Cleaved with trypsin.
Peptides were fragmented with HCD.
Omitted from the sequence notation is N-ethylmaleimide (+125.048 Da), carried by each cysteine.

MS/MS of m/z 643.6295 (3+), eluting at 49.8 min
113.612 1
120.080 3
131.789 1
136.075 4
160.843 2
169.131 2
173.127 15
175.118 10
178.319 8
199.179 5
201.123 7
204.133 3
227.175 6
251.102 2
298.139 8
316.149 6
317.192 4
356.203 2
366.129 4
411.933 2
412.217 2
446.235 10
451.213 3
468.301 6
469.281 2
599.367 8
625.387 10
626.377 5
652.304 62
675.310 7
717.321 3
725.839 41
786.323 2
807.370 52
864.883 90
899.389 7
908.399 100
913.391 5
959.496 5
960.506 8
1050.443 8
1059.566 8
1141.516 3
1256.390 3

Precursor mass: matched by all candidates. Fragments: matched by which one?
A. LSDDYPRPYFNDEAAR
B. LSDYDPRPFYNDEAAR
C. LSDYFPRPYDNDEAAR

C = LSDYFPRPYDNDEAAR.

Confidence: 99%
Assigned peaks:
120.080 imm(F)
136.075 imm(Y)
173.127 a2
175.118 y1
201.123 b2
298.139 b3-H2O
316.149 b3
317.192 y3
366.129 internal SDY
446.235 y4
652.304 y11++
675.310 y6
717.321 y12-NH3++
725.839 y12++
807.370 y13++
864.883 y14++
899.389 y15-H2O++
908.399 y15++
1050.443 y9